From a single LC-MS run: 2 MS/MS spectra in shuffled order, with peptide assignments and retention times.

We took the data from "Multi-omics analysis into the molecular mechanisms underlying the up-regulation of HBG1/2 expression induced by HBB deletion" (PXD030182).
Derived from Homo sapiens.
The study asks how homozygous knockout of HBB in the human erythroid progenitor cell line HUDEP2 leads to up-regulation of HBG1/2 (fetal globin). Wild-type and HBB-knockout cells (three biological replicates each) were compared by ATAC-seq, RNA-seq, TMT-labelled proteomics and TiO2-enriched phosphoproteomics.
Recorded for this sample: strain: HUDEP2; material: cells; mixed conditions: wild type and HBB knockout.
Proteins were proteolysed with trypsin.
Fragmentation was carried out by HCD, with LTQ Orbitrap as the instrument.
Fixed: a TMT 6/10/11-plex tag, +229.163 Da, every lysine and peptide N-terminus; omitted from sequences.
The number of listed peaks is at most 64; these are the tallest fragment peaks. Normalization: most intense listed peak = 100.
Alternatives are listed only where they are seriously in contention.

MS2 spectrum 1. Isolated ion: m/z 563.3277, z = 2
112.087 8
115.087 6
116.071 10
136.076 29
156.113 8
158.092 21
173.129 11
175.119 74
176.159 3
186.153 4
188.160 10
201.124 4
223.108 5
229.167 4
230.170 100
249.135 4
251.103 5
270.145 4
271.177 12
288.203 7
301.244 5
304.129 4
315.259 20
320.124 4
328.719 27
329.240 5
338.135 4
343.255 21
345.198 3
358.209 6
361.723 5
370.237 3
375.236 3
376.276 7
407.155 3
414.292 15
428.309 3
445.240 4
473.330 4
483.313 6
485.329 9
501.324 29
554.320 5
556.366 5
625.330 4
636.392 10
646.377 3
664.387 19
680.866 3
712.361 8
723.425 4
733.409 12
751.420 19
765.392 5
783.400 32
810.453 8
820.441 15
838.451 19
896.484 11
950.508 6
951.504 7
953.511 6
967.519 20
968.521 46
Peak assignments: 175.119: y1 +R | 288.203: y2 +L | 375.236: y3 +S | 625.330: y5 +YS | 712.361: y6 +S | 783.400: y7 +A | 343.255: b1 +I | 414.292: b2 +A | 501.324: b3 +S | 664.387: b4 +Y | 751.420: b5 +S | 838.451: b6 +S | 158.092: y1-NH3 | 271.177: y2-NH3 | 358.209: y3-NH3 | 445.240: y4-NH3 | 765.392: y7-H2O | 483.313: b3-H2O | 646.377: b4-H2O | 733.409: b5-H2O | 820.441: b6-H2O | 315.259: a1 | 473.330: a3 | 636.392: a4 | 723.425: a5 | 810.453: a6 | 554.320: precursor-H2O²⁺ | 173.129: SL-CO internal | 201.124: SL internal | 223.108: SY-CO internal | 251.103: SY internal | 320.124: SYS-H2O internal | 338.135: SYS internal | 112.087: imm R-NH3 | 136.076: imm Y | 230.170: whole tag
Top hit: IASYSSLR
Probability: 0.99
RT (min): 58.2

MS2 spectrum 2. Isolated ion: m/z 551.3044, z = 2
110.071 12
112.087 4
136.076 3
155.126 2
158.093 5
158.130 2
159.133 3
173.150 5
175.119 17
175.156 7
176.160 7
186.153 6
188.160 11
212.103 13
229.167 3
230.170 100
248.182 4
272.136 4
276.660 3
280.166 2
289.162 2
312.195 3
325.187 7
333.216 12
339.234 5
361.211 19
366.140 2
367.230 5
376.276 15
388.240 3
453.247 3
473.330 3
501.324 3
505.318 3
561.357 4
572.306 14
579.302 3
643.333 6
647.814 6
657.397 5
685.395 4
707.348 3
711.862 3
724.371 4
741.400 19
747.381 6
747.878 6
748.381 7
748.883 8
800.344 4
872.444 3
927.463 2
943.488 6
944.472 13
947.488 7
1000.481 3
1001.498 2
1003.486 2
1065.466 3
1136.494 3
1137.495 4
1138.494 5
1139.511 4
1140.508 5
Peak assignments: 175.119: y1 +R | 289.162: y2 +N | 741.400: y6 | 361.211: b1 +M | 572.306: b3 +PN | 685.395: b4 +L | 158.093: y1-NH3 | 272.136: y2-NH3 | 724.371: y6-NH3 | 333.216: a1 | 657.397: a4 | 325.187: PNL internal | 453.247: PNLQ internal | 112.087: imm R-NH3 | 230.170: whole tag
Top hit: MPNLQNR
Probability: 0.99
RT (min): 49.3